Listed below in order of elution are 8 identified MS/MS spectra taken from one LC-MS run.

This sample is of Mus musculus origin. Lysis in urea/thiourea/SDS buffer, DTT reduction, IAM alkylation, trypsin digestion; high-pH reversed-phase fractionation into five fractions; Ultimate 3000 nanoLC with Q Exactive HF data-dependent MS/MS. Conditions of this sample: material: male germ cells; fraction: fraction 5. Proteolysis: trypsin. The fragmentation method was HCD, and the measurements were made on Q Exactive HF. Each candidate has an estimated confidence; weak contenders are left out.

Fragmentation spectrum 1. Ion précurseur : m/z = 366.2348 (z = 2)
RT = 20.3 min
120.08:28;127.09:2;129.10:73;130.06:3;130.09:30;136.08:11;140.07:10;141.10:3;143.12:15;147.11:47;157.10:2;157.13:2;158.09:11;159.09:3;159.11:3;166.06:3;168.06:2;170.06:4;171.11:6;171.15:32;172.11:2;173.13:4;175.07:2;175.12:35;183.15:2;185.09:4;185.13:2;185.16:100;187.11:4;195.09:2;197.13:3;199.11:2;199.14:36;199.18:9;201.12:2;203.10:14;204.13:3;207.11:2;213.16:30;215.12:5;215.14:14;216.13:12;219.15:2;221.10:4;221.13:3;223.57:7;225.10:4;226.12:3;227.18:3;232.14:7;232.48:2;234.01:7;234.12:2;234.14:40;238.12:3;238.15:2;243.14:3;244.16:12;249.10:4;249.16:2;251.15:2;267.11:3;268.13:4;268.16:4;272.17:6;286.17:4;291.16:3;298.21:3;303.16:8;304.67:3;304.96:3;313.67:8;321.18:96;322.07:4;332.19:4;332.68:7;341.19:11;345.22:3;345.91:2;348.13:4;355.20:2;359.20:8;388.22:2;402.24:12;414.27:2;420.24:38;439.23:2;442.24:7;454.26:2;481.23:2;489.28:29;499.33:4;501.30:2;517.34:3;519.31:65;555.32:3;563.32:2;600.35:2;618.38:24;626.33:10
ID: IVVVSSK, probability 99%
Elemental formula: C33H62N8O10
Explained intensity: 60%
Bond coverage: 6 of 6
Organism: Mus musculus
Assigned peaks: y1-H2O+ (129.10) | y1-NH3+ (130.09) | y1+ (147.11) | VS-CO internal (159.11) | VV-CO internal (171.15) | SS internal (175.07) | a2+ (185.16) | VS internal (187.11) | VV internal (199.14) | b2+ (213.16) | y2-H2O+ (216.13) | y2+ (234.14) | VVS-H2O internal (268.16) | VVS internal (286.17) | VVV internal (298.21) | y3-H2O+ (303.16) | y3+ (321.18) | y4+ (420.24) | y5-H2O+ (501.30) | y5+ (519.31) | y6+ (618.38)

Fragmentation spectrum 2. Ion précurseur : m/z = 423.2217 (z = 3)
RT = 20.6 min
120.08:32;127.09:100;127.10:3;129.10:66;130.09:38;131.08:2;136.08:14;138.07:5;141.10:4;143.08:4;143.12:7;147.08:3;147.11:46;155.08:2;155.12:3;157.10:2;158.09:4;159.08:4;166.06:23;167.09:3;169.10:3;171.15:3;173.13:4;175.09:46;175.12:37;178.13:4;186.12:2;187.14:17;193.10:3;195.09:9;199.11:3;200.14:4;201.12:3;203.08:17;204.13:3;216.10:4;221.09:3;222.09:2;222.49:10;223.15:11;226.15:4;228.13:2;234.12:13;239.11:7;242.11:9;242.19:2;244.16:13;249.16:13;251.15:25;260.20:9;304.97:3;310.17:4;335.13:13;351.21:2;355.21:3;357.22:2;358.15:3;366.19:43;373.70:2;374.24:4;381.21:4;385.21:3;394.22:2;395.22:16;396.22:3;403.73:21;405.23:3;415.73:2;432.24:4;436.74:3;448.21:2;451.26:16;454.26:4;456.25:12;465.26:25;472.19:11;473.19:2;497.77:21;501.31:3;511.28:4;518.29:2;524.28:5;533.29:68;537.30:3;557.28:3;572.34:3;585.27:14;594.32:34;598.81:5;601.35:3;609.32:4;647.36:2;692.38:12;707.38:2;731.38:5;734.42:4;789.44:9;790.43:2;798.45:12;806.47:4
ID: AMASTPPRPPSR, probability 99%
Elemental formula: C53H90N18O16S
Explained intensity: 26%
Bond coverage: 8 of 11
Organism: Mus musculus
Assigned peaks: y1-NH3+ (158.09) | a2+ (175.09) | y1+ (175.12) | b2+ (203.08) | PPR internal (351.21) | y6++ (355.21) | y7-NH3++ (395.22) | y7++ (403.73) | y8++ (454.26) | y4+ (456.25) | y9++ (497.77) | y10-H2O++ (524.28) | y10++ (533.29) | y11++ (598.81) | y6-NH3+ (692.38) | y7-NH3+ (789.44)

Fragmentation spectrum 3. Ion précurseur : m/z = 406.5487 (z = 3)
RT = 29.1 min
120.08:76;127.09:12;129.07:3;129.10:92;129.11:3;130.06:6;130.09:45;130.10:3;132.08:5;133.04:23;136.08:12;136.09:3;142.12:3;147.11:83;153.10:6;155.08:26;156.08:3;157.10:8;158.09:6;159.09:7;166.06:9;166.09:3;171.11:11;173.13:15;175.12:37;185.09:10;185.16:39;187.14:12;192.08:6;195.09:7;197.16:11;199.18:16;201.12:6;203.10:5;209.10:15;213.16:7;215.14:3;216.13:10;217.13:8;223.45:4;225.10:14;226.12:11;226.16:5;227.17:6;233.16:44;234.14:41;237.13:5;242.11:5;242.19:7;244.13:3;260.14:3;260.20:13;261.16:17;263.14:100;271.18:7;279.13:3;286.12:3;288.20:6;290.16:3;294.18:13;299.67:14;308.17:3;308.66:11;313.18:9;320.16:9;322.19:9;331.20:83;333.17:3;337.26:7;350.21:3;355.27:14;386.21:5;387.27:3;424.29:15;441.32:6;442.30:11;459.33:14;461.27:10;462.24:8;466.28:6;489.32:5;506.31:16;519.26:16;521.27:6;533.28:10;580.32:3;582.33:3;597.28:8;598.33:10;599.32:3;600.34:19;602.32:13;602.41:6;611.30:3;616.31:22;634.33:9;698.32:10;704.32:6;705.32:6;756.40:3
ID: KLISC(cam)PGMPSK, probability 99%
Elemental formula: C52H92N14O15S2
Explained intensity: 37%
Bond coverage: 9 of 10
Organism: Mus musculus
Assigned peaks: y1-H2O+ (129.10) | y1-NH3+ (130.09) | Imm-C(cam) (133.04) | y1+ (147.11) | y3-H2O++ (157.10) | y2-H2O+ (216.13) | y2+ (234.14) | b2+ (242.19) | PGM internal (286.12) | y6++ (308.66) | y3-H2O+ (313.18) | y3+ (331.20) | b3-H2O+ (337.26) | b3+ (355.27) | b4-H2O+ (424.29) | b4+ (442.30) | y4+ (462.24) | y5+ (519.26) | y6+ (616.31)

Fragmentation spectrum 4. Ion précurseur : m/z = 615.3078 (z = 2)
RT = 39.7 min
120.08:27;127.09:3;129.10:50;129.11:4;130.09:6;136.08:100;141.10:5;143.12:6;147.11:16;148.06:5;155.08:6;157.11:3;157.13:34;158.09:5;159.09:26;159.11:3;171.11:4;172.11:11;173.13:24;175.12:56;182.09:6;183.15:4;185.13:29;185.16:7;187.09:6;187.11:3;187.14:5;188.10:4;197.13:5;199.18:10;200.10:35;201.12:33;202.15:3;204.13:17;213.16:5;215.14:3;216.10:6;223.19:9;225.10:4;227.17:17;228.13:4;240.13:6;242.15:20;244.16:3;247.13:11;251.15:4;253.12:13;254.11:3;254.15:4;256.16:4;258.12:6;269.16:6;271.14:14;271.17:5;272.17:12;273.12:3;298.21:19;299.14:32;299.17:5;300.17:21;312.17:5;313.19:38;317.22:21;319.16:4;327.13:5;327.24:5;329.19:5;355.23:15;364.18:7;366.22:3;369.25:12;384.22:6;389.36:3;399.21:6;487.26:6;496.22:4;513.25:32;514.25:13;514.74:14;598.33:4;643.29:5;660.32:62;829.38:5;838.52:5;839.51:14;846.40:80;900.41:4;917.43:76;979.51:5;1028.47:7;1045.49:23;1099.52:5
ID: LAQAWFNSHR, probability 99%
Elemental formula: C56H80N18O14
Explained intensity: 49%
Bond coverage: 8 of 9
Organism: Mus musculus
Assigned peaks: Imm-F (120.08) | Imm-R (129.11) | y1-H2O+ (157.11) | a2+ (157.13) | y1-NH3+ (158.09) | Imm-W (159.09) | AQ-CO internal (172.11) | y1+ (175.12) | b2+ (185.13) | AQ internal (200.10) | SH internal (225.10) | AW internal (258.12) | AQA internal (271.14) | y2+ (312.17) | b3+ (313.19) | b4+ (384.22) | y3+ (399.21) | y4-NH3+ (496.22) | y4+ (513.25) | y8-H2O++ (514.25) | y8-NH3++ (514.74) | y5-NH3+ (643.29) | y5+ (660.32) | y6-NH3+ (829.38) | y6+ (846.40) | y7-NH3+ (900.41) | y7+ (917.43) | y8-NH3+ (1028.47) | y8+ (1045.49)

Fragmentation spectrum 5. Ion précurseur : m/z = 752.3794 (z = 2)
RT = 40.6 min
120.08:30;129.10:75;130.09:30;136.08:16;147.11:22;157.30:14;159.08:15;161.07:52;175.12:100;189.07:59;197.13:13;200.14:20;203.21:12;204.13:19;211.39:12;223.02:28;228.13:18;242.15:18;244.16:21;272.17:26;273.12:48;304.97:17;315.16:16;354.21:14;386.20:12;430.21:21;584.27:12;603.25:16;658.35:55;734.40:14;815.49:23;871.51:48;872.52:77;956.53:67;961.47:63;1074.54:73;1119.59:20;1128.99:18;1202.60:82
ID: GMLGALTNRPDSSGK, probability 90%
Elemental formula: C61H106N20O22S
Explained intensity: 44%
Bond coverage: 6 of 14
Organism: Mus musculus
Assigned peaks: y1-H2O+ (129.10) | y1-NH3+ (130.09) | y1+ (147.11) | a2+ (161.07) | b2+ (189.07) | y2+ (204.13) | LGA internal (242.15) | b5+ (430.21) | y13++ (658.35) | y9+ (961.47) | y10+ (1074.54) | y12+ (1202.60)

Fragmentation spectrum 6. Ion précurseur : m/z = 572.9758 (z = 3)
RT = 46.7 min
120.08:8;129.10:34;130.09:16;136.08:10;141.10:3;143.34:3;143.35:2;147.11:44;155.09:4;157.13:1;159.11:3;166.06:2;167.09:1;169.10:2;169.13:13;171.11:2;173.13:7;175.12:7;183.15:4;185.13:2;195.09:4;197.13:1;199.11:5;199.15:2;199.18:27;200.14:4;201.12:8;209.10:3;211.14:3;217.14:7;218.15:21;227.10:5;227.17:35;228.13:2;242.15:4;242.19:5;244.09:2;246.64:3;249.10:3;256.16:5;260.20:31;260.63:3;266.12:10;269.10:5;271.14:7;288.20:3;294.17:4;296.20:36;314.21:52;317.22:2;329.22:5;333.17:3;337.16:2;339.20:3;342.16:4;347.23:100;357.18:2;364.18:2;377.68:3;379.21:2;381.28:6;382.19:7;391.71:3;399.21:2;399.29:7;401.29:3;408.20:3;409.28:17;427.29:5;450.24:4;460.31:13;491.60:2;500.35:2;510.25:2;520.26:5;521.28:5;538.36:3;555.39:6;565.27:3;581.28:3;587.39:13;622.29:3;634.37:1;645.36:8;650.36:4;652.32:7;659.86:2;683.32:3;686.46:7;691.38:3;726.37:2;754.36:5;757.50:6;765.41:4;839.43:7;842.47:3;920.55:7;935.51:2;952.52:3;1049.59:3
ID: LMHQAALLGHALQDAK, probability 99%
Elemental formula: C75H125N23O21S
Explained intensity: 24%
Bond coverage: 12 of 15
Organism: Mus musculus
Assigned peaks: y1-H2O+ (129.10) | y1-NH3+ (130.09) | y1+ (147.11) | y3++ (167.09) | y2-H2O+ (200.14) | y2-NH3+ (201.12) | a2+ (217.14) | y2+ (218.15) | y3+ (333.17) | b3-H2O+ (364.18) | b3+ (382.19) | y7++ (391.71) | y14+++ (491.60) | b4+ (510.25) | b5+ (581.28) | y6+ (645.36) | b6+ (652.32) | y13-NH3++ (659.86) | b7+ (765.41) | y8+ (839.43) | b9+ (935.51) | y9+ (952.52)

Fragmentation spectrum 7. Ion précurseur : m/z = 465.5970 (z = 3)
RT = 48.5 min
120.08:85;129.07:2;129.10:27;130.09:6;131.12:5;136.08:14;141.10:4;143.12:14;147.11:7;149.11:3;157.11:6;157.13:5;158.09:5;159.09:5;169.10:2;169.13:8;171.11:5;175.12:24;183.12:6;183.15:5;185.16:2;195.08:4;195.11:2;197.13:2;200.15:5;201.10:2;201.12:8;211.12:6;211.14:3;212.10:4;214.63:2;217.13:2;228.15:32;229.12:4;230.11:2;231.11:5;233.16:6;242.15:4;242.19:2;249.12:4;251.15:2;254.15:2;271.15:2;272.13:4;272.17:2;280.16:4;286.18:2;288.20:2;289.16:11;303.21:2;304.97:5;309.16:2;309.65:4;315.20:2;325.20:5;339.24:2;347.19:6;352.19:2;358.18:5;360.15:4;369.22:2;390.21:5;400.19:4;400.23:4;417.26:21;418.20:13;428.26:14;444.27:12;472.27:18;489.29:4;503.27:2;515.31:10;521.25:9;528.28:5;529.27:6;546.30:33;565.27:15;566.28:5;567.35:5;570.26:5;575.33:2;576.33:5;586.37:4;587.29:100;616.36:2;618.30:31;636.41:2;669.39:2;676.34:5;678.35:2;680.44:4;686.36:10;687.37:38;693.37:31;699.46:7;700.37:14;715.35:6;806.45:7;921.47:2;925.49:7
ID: IDLKPLPPMTNR, probability 99%
Elemental formula: C62H107N17O17S
Explained intensity: 16%
Bond coverage: 9 of 11
Organism: Mus musculus
Assigned peaks: y1-H2O+ (157.11) | y1-NH3+ (158.09) | y1+ (175.12) | a2+ (201.12) | b2+ (229.12) | y2-H2O+ (271.15) | y2-NH3+ (272.13) | y2+ (289.16) | y5++ (309.65) | y6++ (358.18) | y3+ (390.21) | y4+ (521.25) | b5+ (567.35) | y10-NH3++ (575.33) | y5+ (618.30) | b6+ (680.44) | y6+ (715.35) | y8+ (925.49)
Probable second peptide in the scan: RAPFDLFENRK (3+), giving y1+ (147.11) | b2+ (228.15) | y2+ (303.21) | b3+ (325.20) | y3+ (417.26) | b4+ (472.27) | y4+ (546.30) | b5+ (587.29) | y5+ (693.37) | y6+ (806.45) | y7+ (921.47)

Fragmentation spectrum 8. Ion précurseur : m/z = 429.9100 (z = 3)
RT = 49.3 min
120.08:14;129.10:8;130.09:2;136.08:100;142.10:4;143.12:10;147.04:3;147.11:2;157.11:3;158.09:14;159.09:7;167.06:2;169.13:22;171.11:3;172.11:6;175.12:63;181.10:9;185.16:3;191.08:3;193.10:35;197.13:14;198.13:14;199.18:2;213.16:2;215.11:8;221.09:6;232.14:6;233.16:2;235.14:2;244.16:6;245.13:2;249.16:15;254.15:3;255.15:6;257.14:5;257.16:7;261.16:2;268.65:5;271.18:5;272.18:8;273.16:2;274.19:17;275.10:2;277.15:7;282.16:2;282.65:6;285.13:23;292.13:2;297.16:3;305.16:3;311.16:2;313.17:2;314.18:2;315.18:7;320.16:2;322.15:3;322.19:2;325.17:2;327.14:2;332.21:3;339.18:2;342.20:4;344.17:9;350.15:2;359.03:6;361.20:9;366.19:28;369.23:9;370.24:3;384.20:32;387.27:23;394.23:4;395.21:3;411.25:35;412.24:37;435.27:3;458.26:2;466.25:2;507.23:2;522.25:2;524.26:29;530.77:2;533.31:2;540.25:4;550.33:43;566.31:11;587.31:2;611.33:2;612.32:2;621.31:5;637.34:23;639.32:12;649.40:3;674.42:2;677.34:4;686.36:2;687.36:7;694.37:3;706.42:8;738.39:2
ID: HFVPTGVYIVR, probability 99%
Elemental formula: C62H94N16O14
Explained intensity: 52%
Bond coverage: 8 of 10
Organism: Mus musculus
Assigned peaks: Imm-F (120.08) | Imm-Y (136.08) | y1-H2O+ (157.11) | y1-NH3+ (158.09) | VP-CO internal (169.13) | y1+ (175.12) | IV-CO internal (185.16) | VP internal (197.13) | IV internal (213.16) | YI-CO internal (249.16) | a2+ (257.14) | y2+ (274.19) | YI internal (277.15) | b5-H2O++ (282.65) | b2+ (285.13) | b6-H2O++ (311.16) | GVY internal (320.16) | b3-H2O+ (366.19) | y3-NH3+ (370.24) | b3+ (384.20) | y3+ (387.27) | y4-NH3+ (533.31) | y4+ (550.33) | a6+ (611.33) | b6-H2O+ (621.31) | b6+ (639.32) | y5+ (649.40) | y6+ (706.42) | b7+ (738.39)